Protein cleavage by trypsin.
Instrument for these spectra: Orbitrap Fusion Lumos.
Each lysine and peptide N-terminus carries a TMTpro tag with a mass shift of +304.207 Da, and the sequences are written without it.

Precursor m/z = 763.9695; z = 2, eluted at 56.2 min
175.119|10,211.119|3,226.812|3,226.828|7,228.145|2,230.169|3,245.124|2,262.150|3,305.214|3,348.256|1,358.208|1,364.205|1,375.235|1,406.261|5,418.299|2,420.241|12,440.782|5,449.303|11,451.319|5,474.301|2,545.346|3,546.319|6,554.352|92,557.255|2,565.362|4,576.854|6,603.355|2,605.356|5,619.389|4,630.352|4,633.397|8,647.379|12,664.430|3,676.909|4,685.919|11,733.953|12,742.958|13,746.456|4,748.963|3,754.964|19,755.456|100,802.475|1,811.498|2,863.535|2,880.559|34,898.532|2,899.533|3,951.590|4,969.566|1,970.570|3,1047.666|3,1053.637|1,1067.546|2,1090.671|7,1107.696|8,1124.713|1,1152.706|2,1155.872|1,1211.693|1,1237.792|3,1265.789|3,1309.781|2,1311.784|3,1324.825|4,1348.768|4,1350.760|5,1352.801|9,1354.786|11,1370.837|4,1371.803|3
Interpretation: DARPPLVVISR
Chance of being right: 99%
Formula: C62[13C]7H120N18[15N]2O18
Error: -1.3 ppm
Matched intensity: 67%
Bond coverage: 6 of 10
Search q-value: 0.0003
Neutral mass: 1525.924 Da
Order not fixed by the main ion series: A2-R3, P4-V7
Ion assignments: 175.119 = y1 | 262.150 = y2 | 375.235 = y3 | 474.301 = y4 | 880.559 = y8 | 440.782 = y8++ | 1107.696 = y10 | 554.352 = y10++ | 420.241 = b1 | 647.379 = b3 | 1053.637 = b7 | 1152.706 = b8 | 576.854 = b8++ | 1265.789 = b9 | 633.397 = b9++ | 676.909 = b10++ | 245.124 = y2-NH3 | 358.208 = y3-NH3 | 863.535 = y8-NH3 | 1090.671 = y10-NH3 | 545.346 = y10-H2O++ | 630.352 = b3-NH3 | 619.389 = a3 | 1124.713 = a8 | 1237.792 = a9 | 754.964 = prec-H2O++ | 755.456 = prec-NH3++ | 228.145 = internal-AR | 305.214 = tag ion